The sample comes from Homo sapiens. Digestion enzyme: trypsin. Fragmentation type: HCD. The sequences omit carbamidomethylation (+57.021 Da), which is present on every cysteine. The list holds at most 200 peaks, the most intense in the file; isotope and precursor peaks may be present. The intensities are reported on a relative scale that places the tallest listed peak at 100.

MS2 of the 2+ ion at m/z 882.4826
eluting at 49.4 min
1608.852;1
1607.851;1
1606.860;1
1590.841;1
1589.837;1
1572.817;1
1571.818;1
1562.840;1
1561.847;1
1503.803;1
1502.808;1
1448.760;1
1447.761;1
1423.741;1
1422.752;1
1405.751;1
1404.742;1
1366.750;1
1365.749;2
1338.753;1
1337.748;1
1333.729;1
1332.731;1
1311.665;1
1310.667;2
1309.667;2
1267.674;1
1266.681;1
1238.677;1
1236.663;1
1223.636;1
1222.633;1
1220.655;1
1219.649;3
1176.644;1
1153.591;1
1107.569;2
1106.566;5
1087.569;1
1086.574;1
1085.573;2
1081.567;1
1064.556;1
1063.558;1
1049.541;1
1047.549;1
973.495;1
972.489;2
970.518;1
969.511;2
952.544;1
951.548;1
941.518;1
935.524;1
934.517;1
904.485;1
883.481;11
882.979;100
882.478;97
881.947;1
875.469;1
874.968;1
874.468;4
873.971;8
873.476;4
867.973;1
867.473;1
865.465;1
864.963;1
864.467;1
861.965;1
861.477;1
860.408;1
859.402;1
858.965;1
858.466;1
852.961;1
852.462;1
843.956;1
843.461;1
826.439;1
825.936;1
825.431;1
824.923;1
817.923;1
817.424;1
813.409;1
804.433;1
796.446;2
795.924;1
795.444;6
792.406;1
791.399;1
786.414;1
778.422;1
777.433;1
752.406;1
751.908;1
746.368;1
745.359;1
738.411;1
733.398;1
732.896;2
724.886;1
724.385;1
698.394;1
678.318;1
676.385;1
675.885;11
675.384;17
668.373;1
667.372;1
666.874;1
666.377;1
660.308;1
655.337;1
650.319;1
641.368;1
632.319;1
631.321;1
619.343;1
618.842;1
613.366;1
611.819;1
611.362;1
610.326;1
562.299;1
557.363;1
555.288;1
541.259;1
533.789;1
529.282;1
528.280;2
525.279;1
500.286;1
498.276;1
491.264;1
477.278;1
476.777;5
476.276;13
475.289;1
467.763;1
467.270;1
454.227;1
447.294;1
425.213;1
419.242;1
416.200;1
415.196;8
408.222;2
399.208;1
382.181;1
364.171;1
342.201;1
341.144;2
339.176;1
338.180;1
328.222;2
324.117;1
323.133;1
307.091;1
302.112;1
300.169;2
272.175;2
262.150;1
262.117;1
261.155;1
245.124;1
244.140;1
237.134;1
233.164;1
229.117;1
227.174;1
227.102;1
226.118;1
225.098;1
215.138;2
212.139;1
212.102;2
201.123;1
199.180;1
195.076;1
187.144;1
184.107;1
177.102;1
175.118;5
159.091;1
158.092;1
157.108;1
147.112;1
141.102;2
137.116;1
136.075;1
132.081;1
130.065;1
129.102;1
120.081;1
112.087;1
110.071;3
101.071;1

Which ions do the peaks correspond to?
| m/z | ion |
|---|---|
| 175.118 | y1+ +R |
| 262.150 | y2+ +S |
| 399.208 | y3+ +H |
| 498.276 | y4+ +V |
| 611.362 | y5+ +L |
| 795.444 | y7+ +PS |
| 951.548 | y8+ +R |
| 476.276 | y8++ |
| 562.299 | y10++ +GD |
| 618.842 | y11++ +L |
| 675.384 | y12++ +I |
| 732.896 | y13++ +D |
| 825.936 | y14++ +W |
| 300.169 | b2+ +IW |
| 415.196 | b3+ +D |
| 528.280 | b4+ +I |
| 641.368 | b5+ +L |
| 813.409 | b7+ +GD |
| 969.511 | b8+ +R |
| 533.789 | b9++ +P |
| 1153.591 | b10+ +S |
| 1266.681 | b11+ +L |
| 1365.749 | b12+ +V |
| 1502.808 | b13+ +H |
| 751.908 | b13++ |
| 1589.837 | b14+ +S |
| 157.108 | y1-H2O+ |
| 158.092 | y1-NH3+ |
| 244.140 | y2-H2O+ |
| 245.124 | y2-NH3+ |
| 382.181 | y3-NH3+ |
| 777.433 | y7-H2O+ |
| 778.422 | y7-NH3+ |
| 934.517 | y8-NH3+ |
| 467.270 | y8-H2O++ |
| 467.763 | y8-NH3++ |
| 1106.566 | y10-NH3+ |
| 1219.649 | y11-NH3+ |
| 610.326 | y11-NH3++ |
| 1332.731 | y12-NH3+ |
| 666.377 | y12-H2O++ |
| 666.874 | y12-NH3++ |
| 1447.761 | y13-NH3+ |
| 724.385 | y13-NH3++ |
| 817.424 | y14-NH3++ |
| 1049.541 | b9-NH3+ |
| 1571.818 | b14-H2O+ |
| 1572.817 | b14-NH3+ |
| 786.414 | b14-H2O++ |
| 272.175 | a2+ |
| 500.286 | a4+ |
| 613.366 | a5+ |
| 941.518 | a8+ |
| 1238.677 | a11+ |
| 1337.748 | a12+ |
| 1561.847 | a14+ |
| 873.476 | parent-H2O++ |
| 873.971 | parent-NH3++ |
| 882.478 | parent++ |
| 199.180 | int. IL-CO |
| 201.123 | int. SL |
| 225.098 | int. HS |
| 227.174 | int. IL |
| 229.117 | int. DI |
| 237.134 | int. VH |
| 302.112 | int. WD |
| 342.201 | int. DIL |
| 110.071 | immonium H |
| 112.087 | immonium R-NH3 |
| 159.091 | immonium W |
| 416.200 | b3+ isotope |
| 476.777 | y8++ isotope |
| 477.278 | y8++ 2nd isotope |
| 529.282 | b4+ isotope |
| 619.343 | y11++ isotope |
| 667.372 | y12-NH3++ isotope |
| 675.885 | y12++ isotope |
| 676.385 | y12++ 2nd isotope |
| 724.886 | y13-NH3++ isotope |
| 733.398 | y13++ isotope |
| 752.406 | b13++ isotope |
| 796.446 | y7+ isotope |
| 817.923 | y14-NH3++ isotope |
| 826.439 | y14++ isotope |
| 874.468 | parent-NH3++ isotope |
| 874.968 | parent-NH3++ 2nd isotope |
| 875.469 | parent-NH3++ 3rd isotope |
| 882.979 | parent++ isotope |
| 883.481 | parent++ 2nd isotope |
| 935.524 | y8-NH3+ isotope |
| 952.544 | y8+ isotope |
| 970.518 | b8+ isotope |
| 1107.569 | y10-NH3+ isotope |
| 1220.655 | y11-NH3+ isotope |
| 1267.674 | b11+ isotope |
| 1333.729 | y12-NH3+ isotope |
| 1338.753 | a12+ isotope |
| 1366.750 | b12+ isotope |
| 1448.760 | y13-NH3+ isotope |
| 1503.803 | b13+ isotope |
| 1562.840 | a14+ isotope |
| 1590.841 | b14+ isotope |

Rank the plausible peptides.
IWDILGDRPSLVHSR
Estimated confidence: 99%

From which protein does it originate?
Periodic tryptophan protein 1 homolog (PWP1, Q13610), residues 412 to 426.

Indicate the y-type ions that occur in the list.
y1, y2, y3, y4, y5, y7, y8, y10, y11, y12, y13 and y14.

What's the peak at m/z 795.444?
m/z 795.444 is assigned as y7+, that is, the last 7 residues (PSLVHSR), charge 1+.

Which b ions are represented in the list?
b2, b3, b4, b5, b7, b8, b9, b10, b11, b12, b13 and b14.